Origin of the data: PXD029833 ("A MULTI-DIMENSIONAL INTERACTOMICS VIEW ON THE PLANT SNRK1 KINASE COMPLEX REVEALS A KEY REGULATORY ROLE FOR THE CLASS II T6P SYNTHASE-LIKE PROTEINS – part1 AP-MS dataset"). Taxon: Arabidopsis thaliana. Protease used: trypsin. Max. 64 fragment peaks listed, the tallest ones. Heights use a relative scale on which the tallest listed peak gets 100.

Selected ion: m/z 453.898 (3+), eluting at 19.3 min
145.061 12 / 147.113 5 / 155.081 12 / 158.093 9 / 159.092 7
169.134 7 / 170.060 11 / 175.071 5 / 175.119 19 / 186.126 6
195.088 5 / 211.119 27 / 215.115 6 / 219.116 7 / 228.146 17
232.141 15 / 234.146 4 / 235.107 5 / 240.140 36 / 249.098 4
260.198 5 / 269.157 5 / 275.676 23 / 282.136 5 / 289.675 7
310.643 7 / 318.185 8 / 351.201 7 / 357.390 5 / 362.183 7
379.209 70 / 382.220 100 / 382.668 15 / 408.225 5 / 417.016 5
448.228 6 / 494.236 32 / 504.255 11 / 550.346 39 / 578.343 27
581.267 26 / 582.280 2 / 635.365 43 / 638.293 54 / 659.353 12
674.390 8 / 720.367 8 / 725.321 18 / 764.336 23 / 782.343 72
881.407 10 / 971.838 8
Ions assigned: internal-GS = 145.061 | internal-PG = 155.081 | y(1)-NH3 = 158.093 | y(1) = 175.119 | b(2)-NH3 = 211.119 | y(2)-NH3 = 215.115 | b(2) = 228.146 | y(2) = 232.141 | b(5) 2+ = 240.140 | y(5)-H2O 2+ = 282.136 | b(6) 2+ = 289.675 | y(6)-H2O 2+ = 310.643 | b(7) 2+ = 318.185 | internal-PGPV = 351.201 | y(3)-NH3 = 362.183 | y(3) = 379.209 | b(4) = 382.220 | y(8)-H2O 2+ = 382.668 | internal-PGPVG = 408.225 | y(4) = 494.236 | a(6) = 550.346 | b(6) = 578.343 | y(5) = 581.267 | b(7) = 635.365 | y(6) = 638.293 | y(7) = 725.321 | y(8)-H2O = 764.336 | y(8) = 782.343 | y(9) = 881.407
Peptide: ARPGPVGSGSDFGR, 99%
PTMs: none
Molecular formula: C57H90N20O19
Calculated monoisotopic mass: 1358.6691 Da
Intensity explained: 82%
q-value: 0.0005
Peptide ends: one end was not made by the enzyme
Residues whose order the peaks leave open: A1-R2, P3-G4